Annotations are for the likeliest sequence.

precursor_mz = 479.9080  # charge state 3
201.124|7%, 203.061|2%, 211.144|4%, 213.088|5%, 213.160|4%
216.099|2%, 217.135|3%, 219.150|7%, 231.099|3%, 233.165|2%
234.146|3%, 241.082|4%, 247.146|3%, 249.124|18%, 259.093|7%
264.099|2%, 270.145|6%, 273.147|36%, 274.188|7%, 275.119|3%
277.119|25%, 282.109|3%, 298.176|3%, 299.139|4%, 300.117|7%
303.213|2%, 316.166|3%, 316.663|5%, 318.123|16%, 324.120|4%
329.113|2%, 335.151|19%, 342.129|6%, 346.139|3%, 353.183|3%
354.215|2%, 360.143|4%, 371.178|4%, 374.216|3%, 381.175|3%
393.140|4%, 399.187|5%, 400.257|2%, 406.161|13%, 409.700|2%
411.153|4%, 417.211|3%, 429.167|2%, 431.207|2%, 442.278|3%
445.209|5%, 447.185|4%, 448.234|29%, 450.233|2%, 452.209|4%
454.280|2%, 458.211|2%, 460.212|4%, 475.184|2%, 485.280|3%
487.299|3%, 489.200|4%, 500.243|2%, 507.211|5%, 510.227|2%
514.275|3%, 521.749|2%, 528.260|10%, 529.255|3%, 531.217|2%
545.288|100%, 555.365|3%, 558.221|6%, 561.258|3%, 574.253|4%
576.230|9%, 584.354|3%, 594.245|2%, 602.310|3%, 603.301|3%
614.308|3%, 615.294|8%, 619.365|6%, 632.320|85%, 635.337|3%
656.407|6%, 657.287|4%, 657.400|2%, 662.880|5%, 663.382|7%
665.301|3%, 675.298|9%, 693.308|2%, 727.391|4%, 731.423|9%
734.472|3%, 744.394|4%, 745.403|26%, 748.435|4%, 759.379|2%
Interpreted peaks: 335.151 (y2); 448.234 (y3); 545.288 (y4); 273.147 (y4++); 632.320 (y5); 316.663 (y5++); 745.403 (y6); 277.119 (b2); 406.161 (b3); 507.211 (b4); 594.245 (b5); 693.308 (b6); 318.123 (y2-NH3); 431.207 (y3-NH3); 528.260 (y4-NH3); 614.308 (y5-H2O); 615.294 (y5-NH3); 727.391 (y6-H2O); 489.200 (b4-H2O); 576.230 (b5-H2O); 675.298 (b6-H2O); 249.124 (a2); 201.124 (internal IS); 211.144 (internal PI); 213.088 (internal ET-H2O); 213.160 (internal VI); 231.099 (internal ET); 241.082 (internal EE-H2O); 259.093 (internal EE); 298.176 (internal ISP); 342.129 (internal EET-H2O); 360.143 (internal EET); 371.178 (internal PIC(+57.02)); 458.211 (internal SPIC(+57.02))
Suggested sequence: FEETSVISPIC(+57.02)R, probability 99%
Modifications: carbamidomethylation on C11; Elemental formula: C62H100N16O21S; Calculated monoisotopic mass: 1436.6970 Da; Mass error: +3.6 ppm; Bond coverage: 9 of 11; Measured neutral mass: 1436.702 Da; Order not shown by the fragments: F1-E2, C11-R12

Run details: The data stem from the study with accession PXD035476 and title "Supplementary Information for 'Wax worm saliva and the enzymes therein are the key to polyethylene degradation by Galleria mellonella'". The material is from Galleria mellonella. Sample conditions: material: saliva; time: larva; medium: beeswax. The digestion used trypsin. Mass spectrometer used: Q Exactive HF.